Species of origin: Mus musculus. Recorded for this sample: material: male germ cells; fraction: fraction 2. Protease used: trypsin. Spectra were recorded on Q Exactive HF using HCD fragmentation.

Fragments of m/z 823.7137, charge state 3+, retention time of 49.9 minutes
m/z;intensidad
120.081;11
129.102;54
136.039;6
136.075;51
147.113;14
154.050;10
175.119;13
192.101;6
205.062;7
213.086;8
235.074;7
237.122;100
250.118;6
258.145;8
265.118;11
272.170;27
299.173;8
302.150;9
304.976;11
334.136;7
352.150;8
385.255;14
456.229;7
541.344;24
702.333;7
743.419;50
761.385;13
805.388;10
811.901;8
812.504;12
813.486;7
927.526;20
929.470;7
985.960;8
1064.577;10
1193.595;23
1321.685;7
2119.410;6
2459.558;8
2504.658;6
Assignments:
| m/z | ion |
|---|---|
| 175.119 | y1 +R |
| 272.170 | y2 +P |
| 385.255 | y3 +I |
| 541.344 | y5 +GV |
| 812.504 | y8 +SAI |
| 927.526 | y9 +D |
| 1064.577 | y10 +H |
| 1321.685 | y12 +QE |
| 761.385 | y14++ +AE |
| 265.118 | b2 +TY |
| 352.150 | b3 +S |
| 334.136 | b3-H2O |
| 237.122 | a2 |
| 205.062 | internal-M(ox)G |
| 235.074 | internal-SM(ox) |
| 136.075 | imm. Y |
Proposed sequence: TYSM(ox)GGAYTAEQEHDSAIGVIPR
Assignment confidence: high
Other candidates: none in contention
Mods: oxidation on M4
Precursor error: -3.5 ppm
Backbone bonds with an ion: 11 of 22
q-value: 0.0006
Protein's organism: Mus musculus
Measured neutral mass: 2468.119 Da